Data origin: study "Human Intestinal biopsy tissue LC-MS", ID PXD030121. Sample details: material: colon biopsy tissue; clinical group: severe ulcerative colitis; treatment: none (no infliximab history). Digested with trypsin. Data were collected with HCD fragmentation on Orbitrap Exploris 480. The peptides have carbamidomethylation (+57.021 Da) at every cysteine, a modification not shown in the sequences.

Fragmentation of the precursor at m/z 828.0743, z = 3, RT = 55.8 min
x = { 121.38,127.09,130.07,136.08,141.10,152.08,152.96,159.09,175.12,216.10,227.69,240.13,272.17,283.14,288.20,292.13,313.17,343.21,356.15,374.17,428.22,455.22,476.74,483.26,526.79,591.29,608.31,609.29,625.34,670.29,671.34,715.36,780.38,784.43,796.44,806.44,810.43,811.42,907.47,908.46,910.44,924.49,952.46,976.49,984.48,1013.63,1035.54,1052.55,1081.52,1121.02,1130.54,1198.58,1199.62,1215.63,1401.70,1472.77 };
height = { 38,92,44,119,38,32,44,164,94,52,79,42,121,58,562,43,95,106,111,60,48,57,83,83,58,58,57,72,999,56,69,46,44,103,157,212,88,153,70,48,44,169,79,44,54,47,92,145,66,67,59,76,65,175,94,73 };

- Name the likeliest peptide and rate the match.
  ASQSVSSSYLAWYQQK(+43.01)PGQAPR, probability 0.90

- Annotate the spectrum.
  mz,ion
136.08,Y immonium
159.09,W immonium
175.12,y1
216.10,internal SQ
272.17,y2
283.14,internal PGQ
292.13,internal YQ
313.17,y6++
343.21,y3
356.15,b4-H2O
374.17,b4
428.22,internal QQK(+43.01)
455.22,b5-H2O
526.79,y9++
591.29,internal YQQK(+43.01)
608.31,y10++
625.34,y6
796.44,y7
907.47,y8-NH3
924.49,y8
1035.54,y9-NH3
1052.55,y9
1081.52,b11
1198.58,y10-NH3
1215.63,y10
1401.70,y11

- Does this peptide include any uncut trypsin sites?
  There are none.

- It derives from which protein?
  Immunoglobulin kappa variable 3-20 (IGKV3-20, P01619), residues 45 to 66.

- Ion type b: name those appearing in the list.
  b4 and b11.

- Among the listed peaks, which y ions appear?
  y1, y2, y3, y6, y7, y8, y9, y10 and y11.